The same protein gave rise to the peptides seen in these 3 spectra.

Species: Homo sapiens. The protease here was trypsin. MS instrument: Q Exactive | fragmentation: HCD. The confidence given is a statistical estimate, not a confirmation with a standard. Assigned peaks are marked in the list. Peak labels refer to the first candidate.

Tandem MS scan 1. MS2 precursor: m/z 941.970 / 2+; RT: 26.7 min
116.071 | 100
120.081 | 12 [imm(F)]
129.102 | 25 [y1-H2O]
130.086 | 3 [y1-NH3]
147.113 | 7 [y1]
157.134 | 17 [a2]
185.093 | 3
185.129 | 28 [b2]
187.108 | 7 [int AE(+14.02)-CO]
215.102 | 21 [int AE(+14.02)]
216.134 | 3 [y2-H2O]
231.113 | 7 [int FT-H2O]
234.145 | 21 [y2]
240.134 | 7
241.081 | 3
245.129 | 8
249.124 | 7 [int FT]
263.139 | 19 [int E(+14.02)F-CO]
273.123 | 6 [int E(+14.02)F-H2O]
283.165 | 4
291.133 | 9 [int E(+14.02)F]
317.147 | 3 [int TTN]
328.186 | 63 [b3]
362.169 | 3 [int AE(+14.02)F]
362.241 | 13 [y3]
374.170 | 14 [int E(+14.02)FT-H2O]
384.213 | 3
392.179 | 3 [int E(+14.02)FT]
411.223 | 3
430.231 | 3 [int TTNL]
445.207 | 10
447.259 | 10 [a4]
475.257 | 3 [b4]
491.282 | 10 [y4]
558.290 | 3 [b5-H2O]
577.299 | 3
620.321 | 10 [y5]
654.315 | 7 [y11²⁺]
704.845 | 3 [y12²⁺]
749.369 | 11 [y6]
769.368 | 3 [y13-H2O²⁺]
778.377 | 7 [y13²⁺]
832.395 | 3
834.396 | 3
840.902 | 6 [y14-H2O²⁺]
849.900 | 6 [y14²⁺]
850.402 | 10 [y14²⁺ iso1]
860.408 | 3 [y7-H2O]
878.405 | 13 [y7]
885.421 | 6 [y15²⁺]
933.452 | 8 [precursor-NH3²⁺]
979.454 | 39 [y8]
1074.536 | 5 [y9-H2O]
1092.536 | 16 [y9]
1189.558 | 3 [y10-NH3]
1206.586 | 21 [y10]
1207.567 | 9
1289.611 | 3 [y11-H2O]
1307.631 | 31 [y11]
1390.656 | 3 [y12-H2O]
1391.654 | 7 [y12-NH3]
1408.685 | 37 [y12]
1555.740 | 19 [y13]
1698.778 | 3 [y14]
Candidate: IAE(+14.02)FTTNLTEEEEKSK
Chance of being right: 0.90

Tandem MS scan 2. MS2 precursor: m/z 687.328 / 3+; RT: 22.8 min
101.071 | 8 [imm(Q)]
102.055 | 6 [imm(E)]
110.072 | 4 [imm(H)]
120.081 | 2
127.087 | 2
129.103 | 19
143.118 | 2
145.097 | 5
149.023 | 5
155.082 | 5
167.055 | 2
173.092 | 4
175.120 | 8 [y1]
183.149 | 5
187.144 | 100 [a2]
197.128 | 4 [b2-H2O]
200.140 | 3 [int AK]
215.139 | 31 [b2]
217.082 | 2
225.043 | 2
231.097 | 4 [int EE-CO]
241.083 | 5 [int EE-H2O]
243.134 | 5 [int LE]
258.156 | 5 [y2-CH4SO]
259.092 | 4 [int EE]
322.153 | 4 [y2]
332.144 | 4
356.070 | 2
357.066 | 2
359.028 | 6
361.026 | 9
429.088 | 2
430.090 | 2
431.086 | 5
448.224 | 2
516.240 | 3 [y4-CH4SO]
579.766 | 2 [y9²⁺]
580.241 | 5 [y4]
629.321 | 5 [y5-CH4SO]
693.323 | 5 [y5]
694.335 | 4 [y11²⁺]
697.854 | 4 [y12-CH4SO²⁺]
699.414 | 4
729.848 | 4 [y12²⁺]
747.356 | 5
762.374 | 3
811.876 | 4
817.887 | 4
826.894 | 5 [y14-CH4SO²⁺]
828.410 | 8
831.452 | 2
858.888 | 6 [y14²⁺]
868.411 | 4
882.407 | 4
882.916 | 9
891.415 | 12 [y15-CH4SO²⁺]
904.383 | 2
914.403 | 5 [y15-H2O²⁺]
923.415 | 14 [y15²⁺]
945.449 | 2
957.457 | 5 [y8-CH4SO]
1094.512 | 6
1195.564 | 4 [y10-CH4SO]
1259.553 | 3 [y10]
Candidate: TLEEEAKTHEAQIQ(+0.98)EM(+15.99)R
Chance of being right: 0.95

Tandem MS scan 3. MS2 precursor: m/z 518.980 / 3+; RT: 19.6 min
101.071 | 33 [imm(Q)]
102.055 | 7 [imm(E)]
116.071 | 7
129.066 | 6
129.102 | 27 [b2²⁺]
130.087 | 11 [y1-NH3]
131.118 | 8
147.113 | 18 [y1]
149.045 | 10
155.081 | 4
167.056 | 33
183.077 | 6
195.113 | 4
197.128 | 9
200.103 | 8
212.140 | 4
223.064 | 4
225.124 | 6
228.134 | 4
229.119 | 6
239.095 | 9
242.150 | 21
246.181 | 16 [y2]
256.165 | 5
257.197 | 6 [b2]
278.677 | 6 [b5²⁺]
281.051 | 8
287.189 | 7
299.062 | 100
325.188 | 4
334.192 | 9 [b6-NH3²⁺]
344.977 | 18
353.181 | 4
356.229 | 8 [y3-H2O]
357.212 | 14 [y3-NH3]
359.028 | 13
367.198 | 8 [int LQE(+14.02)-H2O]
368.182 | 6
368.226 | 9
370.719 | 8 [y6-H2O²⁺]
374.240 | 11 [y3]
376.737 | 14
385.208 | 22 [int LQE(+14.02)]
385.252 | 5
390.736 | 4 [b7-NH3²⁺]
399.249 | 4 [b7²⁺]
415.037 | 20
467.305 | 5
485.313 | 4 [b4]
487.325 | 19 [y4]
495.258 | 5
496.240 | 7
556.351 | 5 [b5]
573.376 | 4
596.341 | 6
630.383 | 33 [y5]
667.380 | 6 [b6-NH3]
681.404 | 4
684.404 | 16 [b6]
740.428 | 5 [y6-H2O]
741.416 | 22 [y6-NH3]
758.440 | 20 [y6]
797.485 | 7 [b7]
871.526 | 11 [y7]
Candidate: KKVEAQLQE(+14.02)LQVK
Chance of being right: 0.90

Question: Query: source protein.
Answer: Myosin-9 (MYH9, P35579).